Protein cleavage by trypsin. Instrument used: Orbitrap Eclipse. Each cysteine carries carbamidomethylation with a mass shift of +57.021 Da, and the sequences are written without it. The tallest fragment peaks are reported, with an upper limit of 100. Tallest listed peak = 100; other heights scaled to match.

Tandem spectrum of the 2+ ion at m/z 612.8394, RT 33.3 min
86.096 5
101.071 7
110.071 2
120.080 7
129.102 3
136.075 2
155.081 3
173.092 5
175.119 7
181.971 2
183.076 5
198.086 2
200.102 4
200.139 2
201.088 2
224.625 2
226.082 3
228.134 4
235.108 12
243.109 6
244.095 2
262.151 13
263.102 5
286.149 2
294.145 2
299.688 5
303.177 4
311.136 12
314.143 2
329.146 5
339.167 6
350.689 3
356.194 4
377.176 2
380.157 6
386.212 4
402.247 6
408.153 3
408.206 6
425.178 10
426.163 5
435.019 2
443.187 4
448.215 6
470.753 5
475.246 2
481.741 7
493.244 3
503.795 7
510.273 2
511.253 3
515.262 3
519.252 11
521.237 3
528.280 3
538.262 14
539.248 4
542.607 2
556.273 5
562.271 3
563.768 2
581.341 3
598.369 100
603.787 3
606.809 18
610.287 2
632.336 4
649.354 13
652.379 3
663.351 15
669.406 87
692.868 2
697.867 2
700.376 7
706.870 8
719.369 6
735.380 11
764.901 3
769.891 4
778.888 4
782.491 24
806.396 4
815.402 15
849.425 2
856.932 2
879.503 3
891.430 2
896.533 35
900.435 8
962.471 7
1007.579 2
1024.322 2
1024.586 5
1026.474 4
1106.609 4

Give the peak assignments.
* 175.119 = y1
* 303.177 = y2
* 402.247 = y3
* 598.369 = y5
* 299.688 = y5^2
* 669.406 = y6
* 782.491 = y7
* 896.533 = y8
* 1024.586 = y9
* 201.088 = b2
* 329.146 = b3
* 443.187 = b4
* 556.273 = b5
* 286.149 = y2-NH3
* 581.341 = y5-NH3
* 652.379 = y6-NH3
* 879.503 = y8-NH3
* 183.076 = b2-H2O
* 311.136 = b3-H2O
* 425.178 = b4-H2O
* 426.163 = b4-NH3
* 538.262 = b5-H2O
* 539.248 = b5-NH3
* 610.287 = b6-NH3
* 173.092 = a2
* 528.280 = a5
* 200.102 = int AQ
* 200.139 = int NL-CO
* 228.134 = int NL
* 243.109 = int QN
* 356.194 = int QNL
* 86.096 = immonium L/I
* 101.071 = immonium Q

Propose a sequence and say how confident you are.
EAQNLAPVVQR
Confidence: firm, 99%

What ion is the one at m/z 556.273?
The signal at m/z 556.273 corresponds to b5, namely the first 5 residues (EAQNL), charge 1+.